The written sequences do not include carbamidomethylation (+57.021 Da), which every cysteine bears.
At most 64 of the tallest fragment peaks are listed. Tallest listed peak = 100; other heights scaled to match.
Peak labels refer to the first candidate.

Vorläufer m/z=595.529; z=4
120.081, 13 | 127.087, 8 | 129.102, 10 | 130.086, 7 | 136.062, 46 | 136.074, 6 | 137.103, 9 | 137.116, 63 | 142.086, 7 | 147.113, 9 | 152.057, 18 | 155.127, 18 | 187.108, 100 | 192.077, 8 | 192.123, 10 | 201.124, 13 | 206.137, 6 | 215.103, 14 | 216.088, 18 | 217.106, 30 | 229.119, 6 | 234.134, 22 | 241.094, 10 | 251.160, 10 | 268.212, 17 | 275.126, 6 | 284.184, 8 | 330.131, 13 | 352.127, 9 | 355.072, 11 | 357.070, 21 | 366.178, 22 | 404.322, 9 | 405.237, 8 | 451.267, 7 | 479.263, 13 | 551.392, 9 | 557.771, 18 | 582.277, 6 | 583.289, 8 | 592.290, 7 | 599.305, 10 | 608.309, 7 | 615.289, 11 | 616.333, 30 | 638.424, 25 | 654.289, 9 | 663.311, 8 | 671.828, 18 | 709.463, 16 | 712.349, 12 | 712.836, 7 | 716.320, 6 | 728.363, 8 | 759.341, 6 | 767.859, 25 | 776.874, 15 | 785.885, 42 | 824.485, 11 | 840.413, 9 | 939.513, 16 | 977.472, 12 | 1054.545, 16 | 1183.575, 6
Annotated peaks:
ion	m/z
imm(F)	120.081
y1-H2O	137.116
y1	155.127
b2-NH3	234.134
b2	251.160
y2	268.212
int. PGPN	366.178
y3	404.322
b4	405.237
int. PGPNI	479.263
y4	551.392
y10-H2O²⁺	583.289
y10²⁺	592.290
b6-NH3	599.305
int. PGPNIE	608.309
b6	616.333
y5	638.424
b12-H2O²⁺	654.289
y6	709.463
y13-H3PO4²⁺	712.349
y14-H3PO4²⁺	776.874
y7	824.485
y8	939.513
y9	1054.545
y10	1183.575
Top candidate: NK(+8.01)PGPNIES(+79.97)GNEDDDASFK(+8.01)IK(+8.01) (0.99)
Modifications: a heavy SILAC label on K2, phosphorylation on S9, a heavy SILAC label on K19 and a heavy SILAC label on K21 | Formula: C78[13C]18H152N21[15N]6O40P | Monoisotopic mass: 2378.0853 Da | Explained intensity: 40% | Cleavages seen: 13 of 20 | Protein match: Eukaryotic translation initiation factor 5B (EIF5B, O60841) | Location: 206-226 | Species: Homo sapiens | Neutral mass: 2378.087 Da | Residues the ladder does not order: N1-K2, P3-G4, P5-N6, I7-N11

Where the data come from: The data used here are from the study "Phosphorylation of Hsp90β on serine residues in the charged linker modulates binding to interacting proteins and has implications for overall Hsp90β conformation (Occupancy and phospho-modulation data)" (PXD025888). Source organism: Homo sapiens. The data come from Orbitrap Fusion.